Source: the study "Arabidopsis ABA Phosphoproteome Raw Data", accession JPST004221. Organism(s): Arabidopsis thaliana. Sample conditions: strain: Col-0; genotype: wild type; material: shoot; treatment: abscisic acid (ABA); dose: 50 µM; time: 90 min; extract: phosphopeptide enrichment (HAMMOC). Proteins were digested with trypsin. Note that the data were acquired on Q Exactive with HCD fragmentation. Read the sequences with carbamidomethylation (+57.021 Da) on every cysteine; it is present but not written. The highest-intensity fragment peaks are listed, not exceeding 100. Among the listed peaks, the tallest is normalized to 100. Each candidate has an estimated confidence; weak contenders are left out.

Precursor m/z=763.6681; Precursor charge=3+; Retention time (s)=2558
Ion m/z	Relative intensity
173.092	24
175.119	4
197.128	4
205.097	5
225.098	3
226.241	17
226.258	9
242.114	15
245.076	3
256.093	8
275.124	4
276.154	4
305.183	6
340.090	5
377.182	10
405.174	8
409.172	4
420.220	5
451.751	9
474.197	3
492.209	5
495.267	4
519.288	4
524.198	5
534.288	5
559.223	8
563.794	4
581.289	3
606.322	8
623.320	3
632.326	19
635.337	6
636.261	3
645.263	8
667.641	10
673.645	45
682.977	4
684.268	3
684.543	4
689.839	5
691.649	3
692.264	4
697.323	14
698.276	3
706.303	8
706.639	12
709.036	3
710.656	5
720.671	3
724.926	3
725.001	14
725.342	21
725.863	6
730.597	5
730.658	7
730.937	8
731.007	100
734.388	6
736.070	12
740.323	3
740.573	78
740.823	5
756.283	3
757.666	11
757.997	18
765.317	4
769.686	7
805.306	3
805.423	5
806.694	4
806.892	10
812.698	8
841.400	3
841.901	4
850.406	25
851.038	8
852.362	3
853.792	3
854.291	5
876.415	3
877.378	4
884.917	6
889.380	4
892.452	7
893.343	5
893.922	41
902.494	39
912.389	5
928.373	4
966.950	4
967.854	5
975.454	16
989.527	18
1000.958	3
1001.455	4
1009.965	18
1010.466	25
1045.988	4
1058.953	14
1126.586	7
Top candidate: TAS(ph)YSSYADHHSPGLTTQGTK
Assignment confidence: 0.98
Chemical formula: C94H142N27O38P | Bond coverage: 13 of 20 | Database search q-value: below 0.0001 | Order taken from the database: T1-A2, Y7-A8, P13-L15, T17-Q18, G19-K21
Marked peaks: 731.01 = precursor-H3PO4+++ | 893.92 = y17++ | 902.49 = y9 | 1010.47 = y19-H3PO4++ isotope | 850.41 = y16++ | 173.09 = b2 | 632.33 = y12++ | 758.00 = precursor-NH3+++ | 989.53 = y10 | 1009.97 = y19-H3PO4++ | 975.45 = y18++ | 242.11 = b3-H3PO4 | 1058.95 = y19++ | 706.64 = y19+++ isotope | 757.67 = precursor-H2O+++ | 806.89 = y15++ | 451.75 = y9++ | 706.30 = y19+++ | 645.26 = b12-H3PO4++ | 405.17 = b4-H3PO4 | 1126.59 = y11 | 305.18 = y3 | 635.34 = y6 | 884.92 = y17-H2O++ | 340.09 = b3 | 689.84 = y13++ | 492.21 = b5-H3PO4 | 534.29 = y5 | 841.90 = y16-H2O++ isotope | 563.79 = y11++ | 409.17 = SSYA internal | 928.37 = b9-H3PO4 | 275.12 = HH internal | 495.27 = y10++ | 841.40 = y16-H2O++ | 623.32 = y12-H2O++ | 225.10 = HS internal